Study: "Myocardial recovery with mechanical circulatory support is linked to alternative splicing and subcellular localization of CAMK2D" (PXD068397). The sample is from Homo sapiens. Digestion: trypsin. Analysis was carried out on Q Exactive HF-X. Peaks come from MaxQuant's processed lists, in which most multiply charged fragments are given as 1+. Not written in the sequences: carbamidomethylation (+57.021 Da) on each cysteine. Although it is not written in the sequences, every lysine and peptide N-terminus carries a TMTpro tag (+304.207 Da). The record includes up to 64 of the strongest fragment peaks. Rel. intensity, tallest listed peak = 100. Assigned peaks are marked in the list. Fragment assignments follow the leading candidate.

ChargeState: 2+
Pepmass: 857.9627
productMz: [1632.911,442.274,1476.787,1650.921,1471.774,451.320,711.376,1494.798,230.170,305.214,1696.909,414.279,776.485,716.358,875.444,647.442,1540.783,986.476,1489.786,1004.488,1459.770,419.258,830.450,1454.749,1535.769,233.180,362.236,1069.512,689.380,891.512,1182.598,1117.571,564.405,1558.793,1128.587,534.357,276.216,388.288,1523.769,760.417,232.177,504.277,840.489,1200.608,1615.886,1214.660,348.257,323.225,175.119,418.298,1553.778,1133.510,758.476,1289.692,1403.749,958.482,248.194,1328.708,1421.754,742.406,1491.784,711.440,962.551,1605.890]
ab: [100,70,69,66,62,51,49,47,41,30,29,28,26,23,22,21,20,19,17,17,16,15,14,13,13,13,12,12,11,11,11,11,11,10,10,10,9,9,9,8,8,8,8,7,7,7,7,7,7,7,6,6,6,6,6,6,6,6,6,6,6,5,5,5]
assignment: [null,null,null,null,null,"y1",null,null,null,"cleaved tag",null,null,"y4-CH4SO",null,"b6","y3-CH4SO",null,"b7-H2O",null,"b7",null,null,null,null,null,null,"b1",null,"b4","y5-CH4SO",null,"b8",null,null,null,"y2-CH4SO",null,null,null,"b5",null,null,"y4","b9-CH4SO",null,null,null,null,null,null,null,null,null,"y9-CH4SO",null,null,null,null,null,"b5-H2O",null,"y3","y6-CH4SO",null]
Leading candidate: GPTEADELM(+15.99)K
Chance of being right: 90%
Formula: C61[13C]14H125N13[15N]4O25S
Monoisotopic mass: 1713.9104 Da
Precursor error: +0.2 ppm
Bond coverage: 7 of 9
Neutral mass: 1713.911 Da
Order not shown by the fragments: P2-E4